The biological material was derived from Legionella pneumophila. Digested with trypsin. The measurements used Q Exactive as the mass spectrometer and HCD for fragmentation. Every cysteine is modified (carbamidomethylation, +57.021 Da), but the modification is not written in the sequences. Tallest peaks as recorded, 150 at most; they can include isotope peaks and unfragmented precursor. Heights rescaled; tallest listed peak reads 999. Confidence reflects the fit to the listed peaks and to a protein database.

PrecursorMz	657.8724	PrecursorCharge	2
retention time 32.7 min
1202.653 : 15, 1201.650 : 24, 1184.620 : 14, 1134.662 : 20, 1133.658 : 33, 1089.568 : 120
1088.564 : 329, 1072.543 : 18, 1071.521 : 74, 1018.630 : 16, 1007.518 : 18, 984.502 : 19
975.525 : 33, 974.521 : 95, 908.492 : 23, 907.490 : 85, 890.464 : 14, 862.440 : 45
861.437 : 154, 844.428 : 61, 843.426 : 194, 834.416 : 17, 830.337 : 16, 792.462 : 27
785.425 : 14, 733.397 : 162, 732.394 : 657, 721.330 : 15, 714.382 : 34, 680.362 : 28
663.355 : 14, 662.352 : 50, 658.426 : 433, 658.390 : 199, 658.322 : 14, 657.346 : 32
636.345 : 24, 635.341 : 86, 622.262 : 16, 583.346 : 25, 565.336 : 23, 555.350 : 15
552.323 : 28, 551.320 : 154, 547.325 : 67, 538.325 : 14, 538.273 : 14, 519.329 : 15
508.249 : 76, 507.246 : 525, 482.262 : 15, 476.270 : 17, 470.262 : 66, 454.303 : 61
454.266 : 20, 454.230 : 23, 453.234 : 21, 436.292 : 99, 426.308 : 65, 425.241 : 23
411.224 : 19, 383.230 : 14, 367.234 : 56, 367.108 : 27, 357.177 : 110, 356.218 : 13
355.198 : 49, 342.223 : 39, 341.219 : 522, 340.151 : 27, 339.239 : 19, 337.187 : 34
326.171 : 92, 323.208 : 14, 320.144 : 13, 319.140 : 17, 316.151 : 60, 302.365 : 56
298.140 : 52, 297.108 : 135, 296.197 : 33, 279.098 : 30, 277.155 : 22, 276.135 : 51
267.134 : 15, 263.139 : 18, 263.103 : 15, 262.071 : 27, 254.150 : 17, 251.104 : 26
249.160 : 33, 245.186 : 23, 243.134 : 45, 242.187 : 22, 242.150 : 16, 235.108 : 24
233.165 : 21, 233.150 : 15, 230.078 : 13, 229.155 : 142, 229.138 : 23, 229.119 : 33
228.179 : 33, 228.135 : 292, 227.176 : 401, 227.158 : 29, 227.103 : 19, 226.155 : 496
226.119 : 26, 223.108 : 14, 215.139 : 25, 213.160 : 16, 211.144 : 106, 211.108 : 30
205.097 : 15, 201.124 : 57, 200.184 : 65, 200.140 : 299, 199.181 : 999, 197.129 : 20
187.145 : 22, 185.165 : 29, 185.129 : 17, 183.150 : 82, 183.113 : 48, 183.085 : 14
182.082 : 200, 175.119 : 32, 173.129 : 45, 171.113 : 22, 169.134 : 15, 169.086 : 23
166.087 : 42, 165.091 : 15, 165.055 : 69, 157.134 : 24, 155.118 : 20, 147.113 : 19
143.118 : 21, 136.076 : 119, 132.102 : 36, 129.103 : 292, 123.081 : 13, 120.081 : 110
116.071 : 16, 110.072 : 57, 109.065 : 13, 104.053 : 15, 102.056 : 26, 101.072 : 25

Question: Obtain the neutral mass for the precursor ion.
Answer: 1313.730 Da = 2 × (m/z − 1.00728).

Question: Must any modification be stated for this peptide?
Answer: No, none to report.

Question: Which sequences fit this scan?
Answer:
1. IINIEPKPIDY: 0.99

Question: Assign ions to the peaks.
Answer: 199.18 (a(2)+) | 732.39 (y(6)+) | 507.25 (y(4)+) | 341.22 (b(3)+) | 226.16 (PK internal) | 227.18 (b(2)+) | 1088.56 (y(9)+) | 200.14 (IN-CO internal) | 228.14 (IN internal) | 182.08 (y(1)+) | 843.43 (y(7)-H2O+) | 733.40 (y(6)+ M+1) | 551.32 (PKPID internal) | 861.44 (y(7)+) | 297.11 (y(2)+) | 1089.57 (y(9)+ M+1) | 136.08 (Y immonium) | 357.18 (NIE internal) | 211.14 (PI internal) | 436.29 (b(4)-H2O+) | 974.52 (y(8)+) | 326.17 (PID internal) | 635.34 (y(5)+) | 183.15 (PI-CO internal) | 508.25 (y(4)+ M+1) | 470.26 (INIE internal) | 426.31 (a(4)+) | 200.18 (a(2)+ M+1) | 844.43 (y(7)-H2O+ M+1) | 454.30 (b(4)+) | 201.12 (ID-CO internal) | 355.20 (EPK internal) | 862.44 (y(7)+ M+1) | 243.13 (IE internal) | 342.22 (b(3)+ M+1) | 714.38 (y(6)-H2O+) | 337.19 (EPK-H2O internal) | 228.18 (b(2)+ M+1) | 975.53 (y(8)+ M+1) | 1133.66 (b(10)+) | 229.12 (ID internal) | 279.10 (y(2)-H2O+) | 227.16 (PK internal M+1) | 552.32 (PKPID internal M+1) | 102.06 (E immonium) | 215.14 (IE-CO internal) | 583.35 (b(5)+) | 636.35 (y(5)+ M+1) | 1201.65 (y(10)+) | 229.14 (IN internal M+1) | 454.23 (NIEP internal) | 565.34 (b(5)-H2O+) | 1134.66 (b(10)+ M+1) | 454.27 (KPID internal) | 339.24 (KPI internal) | 227.10 (EP internal) | 1018.63 (b(9)+) | 555.35 (a(5)+) | 1202.65 (y(10)+ M+1) | 183.09 (y(1)+ M+1) | 323.21 (b(3)-H2O+) | 1184.62 (y(10)-NH3+)

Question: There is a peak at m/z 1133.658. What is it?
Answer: m/z 1133.658 is due to b(10)+, that is, the first 10 residues (IINIEPKPID), charge 1+.